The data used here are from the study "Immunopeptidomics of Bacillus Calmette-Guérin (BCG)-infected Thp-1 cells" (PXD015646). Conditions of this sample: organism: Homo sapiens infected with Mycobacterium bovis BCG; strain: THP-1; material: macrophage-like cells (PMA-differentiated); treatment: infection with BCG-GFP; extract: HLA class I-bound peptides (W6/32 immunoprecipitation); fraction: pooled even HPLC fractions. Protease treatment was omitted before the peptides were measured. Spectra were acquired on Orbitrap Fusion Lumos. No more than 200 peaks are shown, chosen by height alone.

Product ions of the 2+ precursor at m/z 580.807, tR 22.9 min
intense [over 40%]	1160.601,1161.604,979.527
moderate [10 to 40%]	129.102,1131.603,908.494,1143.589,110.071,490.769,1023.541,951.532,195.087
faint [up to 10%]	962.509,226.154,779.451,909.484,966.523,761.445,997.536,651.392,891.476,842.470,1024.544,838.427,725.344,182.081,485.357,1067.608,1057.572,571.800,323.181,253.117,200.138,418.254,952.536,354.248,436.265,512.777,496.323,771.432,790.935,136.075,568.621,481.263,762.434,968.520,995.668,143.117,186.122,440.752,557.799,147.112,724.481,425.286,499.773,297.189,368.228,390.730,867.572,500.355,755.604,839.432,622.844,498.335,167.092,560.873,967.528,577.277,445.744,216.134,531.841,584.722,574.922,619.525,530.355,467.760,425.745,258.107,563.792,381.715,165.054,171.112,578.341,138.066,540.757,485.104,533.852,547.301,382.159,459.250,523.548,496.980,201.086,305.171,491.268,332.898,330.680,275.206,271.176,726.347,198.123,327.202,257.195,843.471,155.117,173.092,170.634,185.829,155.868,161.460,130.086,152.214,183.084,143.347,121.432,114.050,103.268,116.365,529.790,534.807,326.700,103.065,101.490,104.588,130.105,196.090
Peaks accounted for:
immonium H: 110.071
immonium Y: 136.075
a2: 167.092
y1: 182.081
y1 iso1: 183.084
b2: 195.087
b2 iso1: 196.090
y2: 253.117
b3-H2O: 305.171
b3: 323.181
b7-NH3^2+: 381.715
y3: 382.159
b4-H2O: 418.254
b4: 436.265
b8-H2O^2+: 445.744
b9-H2O^2+: 481.263
precursor-H2O^2+: 571.800
b6: 651.392
y6: 725.344
y6 iso1: 726.347
b7-H2O: 761.445
b7: 779.451
y7: 838.427
y7 iso1: 839.432
b8: 908.494
a9: 951.532
a9 iso1: 952.536
b9-NH3: 962.509
y8: 966.523
y8 iso1: 967.528
b9: 979.527
y9: 1023.541
y9 iso1: 1024.544
precursor: 1160.601
precursor iso1: 1161.604
ID: HGKISKQEAY (confident, 99%)
Formula: C51H81N15O16; Calculated mass: 1159.5986 Da; Bonds covered: 8 of 9; From protein: Ras GTPase-activating protein 1 (RASA1, P20936); Location: 353-362; Residues the ladder does not order: S5-K6